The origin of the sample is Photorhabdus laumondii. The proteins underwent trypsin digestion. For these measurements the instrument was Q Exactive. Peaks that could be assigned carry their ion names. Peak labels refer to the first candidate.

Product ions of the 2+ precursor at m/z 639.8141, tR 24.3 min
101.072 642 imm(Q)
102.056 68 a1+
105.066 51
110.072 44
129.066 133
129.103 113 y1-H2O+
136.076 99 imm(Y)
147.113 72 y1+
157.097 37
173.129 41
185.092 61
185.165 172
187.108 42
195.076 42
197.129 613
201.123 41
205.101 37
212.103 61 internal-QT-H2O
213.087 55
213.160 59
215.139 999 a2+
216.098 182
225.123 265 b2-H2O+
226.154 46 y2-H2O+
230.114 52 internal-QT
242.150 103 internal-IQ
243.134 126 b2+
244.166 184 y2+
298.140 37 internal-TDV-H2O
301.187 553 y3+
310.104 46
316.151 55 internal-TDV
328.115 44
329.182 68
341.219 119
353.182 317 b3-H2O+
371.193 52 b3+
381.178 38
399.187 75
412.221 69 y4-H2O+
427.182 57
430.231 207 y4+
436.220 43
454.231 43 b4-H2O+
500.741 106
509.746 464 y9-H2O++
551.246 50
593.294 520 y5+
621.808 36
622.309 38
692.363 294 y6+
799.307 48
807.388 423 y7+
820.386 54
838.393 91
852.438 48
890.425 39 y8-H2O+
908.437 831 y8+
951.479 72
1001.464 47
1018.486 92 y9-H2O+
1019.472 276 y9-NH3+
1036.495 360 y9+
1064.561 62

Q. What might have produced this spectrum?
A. EIQTDVYEGPK (confident)

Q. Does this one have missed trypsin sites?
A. No.

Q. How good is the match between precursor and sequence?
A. Against the calculated m/z of 639.8142, the error is -0.2 ppm.